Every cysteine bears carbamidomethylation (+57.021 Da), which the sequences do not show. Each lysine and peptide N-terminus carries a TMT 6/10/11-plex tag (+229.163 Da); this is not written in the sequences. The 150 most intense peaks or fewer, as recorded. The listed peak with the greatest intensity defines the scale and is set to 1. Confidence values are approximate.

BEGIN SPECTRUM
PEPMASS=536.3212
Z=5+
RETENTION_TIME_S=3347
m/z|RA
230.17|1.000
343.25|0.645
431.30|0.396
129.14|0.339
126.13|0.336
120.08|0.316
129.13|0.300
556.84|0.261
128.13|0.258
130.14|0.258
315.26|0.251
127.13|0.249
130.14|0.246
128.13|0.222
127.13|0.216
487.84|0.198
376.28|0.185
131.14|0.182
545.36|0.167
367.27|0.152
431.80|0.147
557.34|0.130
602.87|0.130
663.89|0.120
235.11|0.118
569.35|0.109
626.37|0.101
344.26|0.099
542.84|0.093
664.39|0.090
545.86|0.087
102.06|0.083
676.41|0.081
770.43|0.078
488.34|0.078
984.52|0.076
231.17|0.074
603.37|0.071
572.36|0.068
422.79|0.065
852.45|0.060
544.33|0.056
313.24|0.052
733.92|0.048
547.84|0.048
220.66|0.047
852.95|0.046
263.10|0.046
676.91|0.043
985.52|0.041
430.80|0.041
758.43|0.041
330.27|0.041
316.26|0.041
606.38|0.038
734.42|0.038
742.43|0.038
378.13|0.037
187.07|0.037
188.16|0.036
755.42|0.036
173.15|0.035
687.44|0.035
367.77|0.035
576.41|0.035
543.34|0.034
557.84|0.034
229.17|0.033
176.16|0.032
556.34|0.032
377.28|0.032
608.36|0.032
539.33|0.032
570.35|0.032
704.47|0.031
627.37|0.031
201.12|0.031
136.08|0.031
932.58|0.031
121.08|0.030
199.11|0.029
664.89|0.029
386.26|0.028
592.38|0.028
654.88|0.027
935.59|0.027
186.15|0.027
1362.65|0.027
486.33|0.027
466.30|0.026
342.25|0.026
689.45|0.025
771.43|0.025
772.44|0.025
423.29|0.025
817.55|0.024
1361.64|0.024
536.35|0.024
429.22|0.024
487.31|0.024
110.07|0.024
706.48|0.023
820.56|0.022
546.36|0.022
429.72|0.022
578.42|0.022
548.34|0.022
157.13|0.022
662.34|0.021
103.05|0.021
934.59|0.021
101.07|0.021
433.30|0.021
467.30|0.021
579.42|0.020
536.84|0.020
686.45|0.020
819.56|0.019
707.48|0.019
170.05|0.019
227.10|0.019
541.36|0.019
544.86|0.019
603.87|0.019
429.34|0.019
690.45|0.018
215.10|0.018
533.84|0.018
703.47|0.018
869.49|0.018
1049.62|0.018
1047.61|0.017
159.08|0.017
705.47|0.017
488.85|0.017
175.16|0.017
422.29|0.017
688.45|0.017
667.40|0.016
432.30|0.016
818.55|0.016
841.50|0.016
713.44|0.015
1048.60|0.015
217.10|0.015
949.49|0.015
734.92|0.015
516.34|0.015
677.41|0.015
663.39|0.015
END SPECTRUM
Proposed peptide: IPEGEKVDFDDIQKK
Confidence: almost certain, 99%
PTMs: only the fixed ones
Elemental formula: C110[13C]16H205N23[15N]4O35
Monoisotopic mass: 2676.5510 Da
Cleavages seen: 13 of 14
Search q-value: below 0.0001
From protein: Troponin T, fast skeletal muscle (Tnnt3, Q9QZ47)
Location: 62-76
Observed mass: 2676.570 Da
Residues the ladder does not order: P2-E3
Peak labels: 376.28 = y_1 +K | 367.27 = y_2++ +K | 431.30 = y_3++ +Q | 487.84 = y_4++ +I | 545.36 = y_5++ +D | 602.87 = y_6++ +D | 676.41 = y_7++ +F | 733.92 = y_8++ +D | 343.25 = b_1 +I | 569.35 = b_3 +PE | 626.37 = b_4 +G | 755.42 = b_5 +E | 556.84 = b_6++ +K | 606.38 = b_7++ +V | 663.89 = b_8++ +D | 852.45 = b_11++ +FDD | 422.79 = y_3-NH3++ | 667.40 = y_7-H2O++ | 422.29 = b_2-H2O | 608.36 = b_4-H2O | 547.84 = b_6-H2O++ | 654.88 = b_8-H2O++ | 315.26 = a_1 | 541.36 = a_3 | 159.08 = EG-CO internal | 187.07 = EG internal | 199.11 = PE-CO internal | 215.10 = VD internal | 227.10 = PE internal | 235.11 = DF-CO internal | 263.10 = DF internal | 378.13 = DFD internal | 486.33 = QK internal | 487.31 = EK internal | 544.33 = GEK internal | 572.36 = KVD internal | 770.43 = PEGEK internal | 101.07 = immonium Q | 102.06 = immonium E | 120.08 = immonium F | 230.17 = tag ion | 126.13 = tag reporter | 127.13 = tag reporter | 127.13 = tag reporter | 128.13 = tag reporter | 128.13 = tag reporter | 129.13 = tag reporter | 129.14 = tag reporter | 130.14 = tag reporter | 130.14 = tag reporter | 131.14 = tag reporter | 121.08 = immonium F M+1 | 231.17 = tag ion M+1 | 316.26 = a_1 M+1 | 344.26 = b_1 M+1 | 367.77 = y_2++ M+1 | 377.28 = y_1 M+1 | 423.29 = y_3-NH3++ M+1 | 431.80 = y_3++ M+1 | 432.30 = y_3++ M+2 | 488.34 = y_4++ M+1 | 488.85 = y_4++ M+2 | 545.86 = y_5++ M+1 | 546.36 = y_5++ M+2 | 548.34 = b_6-H2O++ M+1 | 557.34 = b_6++ M+1 | 557.84 = b_6++ M+2 | 570.35 = b_3 M+1 | 603.37 = y_6++ M+1 | 603.87 = y_6++ M+2 | 627.37 = b_4 M+1 | 664.39 = b_8++ M+1 | 664.89 = b_8++ M+2 | 676.91 = y_7++ M+1 | 677.41 = y_7++ M+2 | 734.42 = y_8++ M+1 | 734.92 = y_8++ M+2 | 771.43 = PEGEK internal M+1 | 852.95 = b_11++ M+1

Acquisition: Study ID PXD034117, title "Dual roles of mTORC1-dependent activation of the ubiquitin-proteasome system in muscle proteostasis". Organism: Mus musculus. Experimental condition: material: skeletal muscle. The digestion used trypsin. Measured on Q Exactive HF.